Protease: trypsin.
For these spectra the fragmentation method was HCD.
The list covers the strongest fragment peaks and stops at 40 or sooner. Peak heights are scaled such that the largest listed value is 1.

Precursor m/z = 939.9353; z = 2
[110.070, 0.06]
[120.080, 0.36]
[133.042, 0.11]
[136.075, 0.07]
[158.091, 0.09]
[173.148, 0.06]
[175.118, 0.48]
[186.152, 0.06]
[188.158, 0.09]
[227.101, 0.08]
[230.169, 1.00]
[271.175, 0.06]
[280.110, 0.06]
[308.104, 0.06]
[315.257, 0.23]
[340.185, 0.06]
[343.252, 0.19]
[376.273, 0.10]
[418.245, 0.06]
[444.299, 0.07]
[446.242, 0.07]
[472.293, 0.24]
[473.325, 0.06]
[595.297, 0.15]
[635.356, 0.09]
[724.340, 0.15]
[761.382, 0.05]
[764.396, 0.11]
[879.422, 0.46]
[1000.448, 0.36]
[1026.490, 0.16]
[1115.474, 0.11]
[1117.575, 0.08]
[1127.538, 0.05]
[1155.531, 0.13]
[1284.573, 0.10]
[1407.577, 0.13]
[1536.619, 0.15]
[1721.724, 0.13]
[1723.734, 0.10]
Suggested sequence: (+229.16)-IEYEDFEEC(+57.02)FLR (99%)
Chemical formula: C82[13C]4H124N17[15N]O27S
Monoisotopic mass: 1877.8709 Da
Error: -7.9 ppm
Intensity explained: 84%
Cleavages seen: 9 of 11
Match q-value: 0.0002
Measured neutral mass: 1877.856 Da
Order not shown by the fragments: C9-L11
Fragment assignments:
120.080	F immonium
133.042	C(cam) immonium
136.075	Y immonium
158.091	y1-17
175.118	y1
230.169	cleaved tag
271.175	y2-17
280.110	internal C(+57.02)F-28
308.104	internal C(+57.02)F
315.257	a1
343.252	b1
418.245	y3-17
444.299	a2
472.293	b2
595.297	y4
635.356	b3
724.340	y5
764.396	b4
879.422	b5
1000.448	y7
1026.490	b6
1115.474	y8
1127.538	a7
1155.531	b7
1284.573	b8
1407.577	y10
1536.619	y11